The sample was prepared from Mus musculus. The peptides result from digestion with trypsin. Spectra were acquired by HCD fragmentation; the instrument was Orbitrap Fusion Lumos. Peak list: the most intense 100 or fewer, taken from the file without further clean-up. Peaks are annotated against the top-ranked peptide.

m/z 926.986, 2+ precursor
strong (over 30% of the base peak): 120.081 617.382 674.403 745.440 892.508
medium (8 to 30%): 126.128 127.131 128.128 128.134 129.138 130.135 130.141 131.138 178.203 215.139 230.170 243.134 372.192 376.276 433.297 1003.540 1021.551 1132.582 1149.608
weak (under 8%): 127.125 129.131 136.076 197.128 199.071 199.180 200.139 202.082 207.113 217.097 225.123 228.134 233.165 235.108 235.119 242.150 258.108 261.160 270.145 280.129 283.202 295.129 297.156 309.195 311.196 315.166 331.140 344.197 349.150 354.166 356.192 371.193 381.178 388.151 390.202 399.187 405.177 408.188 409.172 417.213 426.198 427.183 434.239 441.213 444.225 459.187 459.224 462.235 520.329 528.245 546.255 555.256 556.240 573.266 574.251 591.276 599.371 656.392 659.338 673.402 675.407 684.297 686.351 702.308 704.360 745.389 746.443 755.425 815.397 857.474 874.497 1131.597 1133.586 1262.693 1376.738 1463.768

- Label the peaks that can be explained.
  376.276 is y1; 433.297 is y2; 520.329 is y3; 617.382 is y4; 674.403 is y5; 745.440 is y6; 892.508 is y7; 1021.551 is y8; 1149.608 is y9; 1262.693 is y10; 1376.738 is y11; 1463.768 is y12; 243.134 is b2; 390.202 is b3; 591.276 is b5; 704.360 is b6; 599.371 is y4-H2O; 656.392 is y5-H2O; 874.497 is y7-H2O; 1003.540 is y8-H2O; 1131.597 is y9-H2O; 1132.582 is y9-NH3; 225.123 is b2-H2O; 372.192 is b3-H2O; 459.224 is b4-H2O; 573.266 is b5-H2O; 574.251 is b5-NH3; 686.351 is b6-H2O; 815.397 is b7-NH3; 215.139 is a2; 200.139 is int(NL-CO); 202.082 is int(SN); 207.113 is int(FS-CO); 217.097 is int(FS-H2O); 228.134 is int(NL); 233.165 is int(LF-CO); 235.108 is int(FS); 242.150 is int(LQ); 258.108 is int(QE); 261.160 is int(LF); 297.156 is int(SNL-H2O); 315.166 is int(SNL); 331.140 is int(FSN-H2O); 349.150 is int(FSN); 356.192 is int(NLQ); 371.193 is int(LQE); 405.177 is int(QEF); 462.235 is int(LFSN); 120.081 is imm(F); 230.170 is tag ion; 126.128 is reporter; 127.125 is reporter; 127.131 is reporter; 128.128 is reporter; 128.134 is reporter; 129.131 is reporter; 129.138 is reporter; 130.135 is reporter; 130.141 is reporter; 131.138 is reporter; 675.407 is y5 isotope; 746.443 is y6 isotope; 1133.586 is y9-NH3 isotope

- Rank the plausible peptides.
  {"ELFSNLQEFAGPSGK(tmt)": "99%"}